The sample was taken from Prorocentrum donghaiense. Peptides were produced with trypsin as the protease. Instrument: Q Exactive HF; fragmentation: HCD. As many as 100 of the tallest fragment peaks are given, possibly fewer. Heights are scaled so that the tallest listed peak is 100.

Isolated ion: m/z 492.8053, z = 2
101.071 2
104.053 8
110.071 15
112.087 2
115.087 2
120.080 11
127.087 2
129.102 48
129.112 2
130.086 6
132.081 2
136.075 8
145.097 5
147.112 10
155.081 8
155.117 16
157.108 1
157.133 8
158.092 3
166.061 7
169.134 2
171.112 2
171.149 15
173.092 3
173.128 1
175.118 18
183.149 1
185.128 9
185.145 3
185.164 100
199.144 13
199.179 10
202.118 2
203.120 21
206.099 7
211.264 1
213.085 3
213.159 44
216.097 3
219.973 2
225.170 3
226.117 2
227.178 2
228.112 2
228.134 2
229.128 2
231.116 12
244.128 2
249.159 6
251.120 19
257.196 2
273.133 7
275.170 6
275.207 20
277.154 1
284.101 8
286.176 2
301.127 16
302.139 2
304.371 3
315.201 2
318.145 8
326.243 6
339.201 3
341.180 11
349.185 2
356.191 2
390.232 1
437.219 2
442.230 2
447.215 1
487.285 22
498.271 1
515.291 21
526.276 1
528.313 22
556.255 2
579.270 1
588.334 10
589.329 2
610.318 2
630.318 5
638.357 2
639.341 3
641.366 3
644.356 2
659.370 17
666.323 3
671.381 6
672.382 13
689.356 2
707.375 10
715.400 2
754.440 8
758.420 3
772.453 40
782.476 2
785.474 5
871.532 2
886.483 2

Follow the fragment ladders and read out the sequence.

With a charge of 2+, the precursor at m/z 492.8053 amounts to 983.596 Da as a neutral molecule.

y ions in order from the C-terminus, measured from water plus a proton (19.018):
y1 147.112: +128.094 = K
y2 275.207: +128.095 = K
y3 390.232: +115.025 = D
y4 487.285: +97.053 = P
y5 588.334: +101.049 = T
y6 659.370: +71.036 = A
y7 772.453: +113.083 = L/I
From the last y ion to the intact peptide (MH+): 212.15 = a mass that would fit L/I + V

With a proton (1.007) as the starting point, the b ladder from the N-terminus reads:
b2 213.159: +212.152 = a mass that would fit L/I + V
b3 326.243: +113.084 = L/I

These steps get as far as <212.152>LATPDKK, leaving the gaps open. Any L could be I.

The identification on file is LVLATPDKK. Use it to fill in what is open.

LV accounts for the 212.152 gap (calc. 212.152).
Whole peptide: calculated 983.602 Da, measured 983.596.

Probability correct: 0.99
Annotation: 185.164 [a2], 129.102 [y1-H2O], 213.159 [b2], 772.453 [y7], 487.285 [y4], 275.207 [y2], 659.370 [y6], 341.180 [internal PDK], 588.334 [y5], 147.112 [y1], 754.440 [y7-H2O], 130.086 [y1-NH3], 326.243 [b3], 641.366 [y6-H2O], 442.230 [internal TPDK], 286.176 [internal LAT], 257.196 [y2-H2O], 390.232 [y3]